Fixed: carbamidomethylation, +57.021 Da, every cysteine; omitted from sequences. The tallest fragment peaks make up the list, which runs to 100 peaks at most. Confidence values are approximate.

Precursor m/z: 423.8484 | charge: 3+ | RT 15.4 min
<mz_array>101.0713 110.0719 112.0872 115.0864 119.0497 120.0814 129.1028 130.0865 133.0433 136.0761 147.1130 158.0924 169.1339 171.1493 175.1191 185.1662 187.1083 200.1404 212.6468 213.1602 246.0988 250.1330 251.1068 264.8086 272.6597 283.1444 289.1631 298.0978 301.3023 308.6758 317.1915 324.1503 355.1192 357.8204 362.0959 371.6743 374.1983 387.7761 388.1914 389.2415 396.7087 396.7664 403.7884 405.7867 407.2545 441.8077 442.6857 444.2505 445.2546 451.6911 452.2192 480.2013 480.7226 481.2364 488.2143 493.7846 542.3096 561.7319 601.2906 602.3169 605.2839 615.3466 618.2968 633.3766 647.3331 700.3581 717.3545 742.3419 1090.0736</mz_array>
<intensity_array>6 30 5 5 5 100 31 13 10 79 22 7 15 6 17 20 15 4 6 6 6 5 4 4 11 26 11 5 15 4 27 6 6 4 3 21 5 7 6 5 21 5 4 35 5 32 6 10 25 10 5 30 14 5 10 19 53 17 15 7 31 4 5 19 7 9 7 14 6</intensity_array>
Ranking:
- FYGCHCGVGGR (99%)
Mods: only the fixed ones
Molecular formula: C53H76N18O15S2
Monoisotopic mass: 1268.5179 Da
Explained intensity: 44%
Bond coverage: 8 of 10
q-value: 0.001
Organism: Homo sapiens
Residues whose order the peaks leave open: G7-V8
Annotated peaks: y1 175.12, y3 289.16, y5 445.25, y6 605.28, y7 742.34, y7++ 371.67, y8++ 451.69, y9++ 480.20, y10++ 561.73, y1-NH3 158.09, a2 283.14, internal-CH 298.10, internal-GCH 355.12, Imm-H 110.07, Imm-R-NH3 112.09, Imm-F 120.08, Imm-C(cam) 133.04, Imm-Y 136.08

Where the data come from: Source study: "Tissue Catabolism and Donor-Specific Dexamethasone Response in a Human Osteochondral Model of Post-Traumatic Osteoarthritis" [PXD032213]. Origin (species): Homo sapiens. Conditions of this sample: material: articular cartilage; clinical group: normal (Collins grade 0-1); treatment: no treatment; time: 21 days culture; medium: low-glucose phenol red-free DMEM. Digestion protease: trypsin. Note that the data were acquired on Q Exactive HF-X with HCD fragmentation.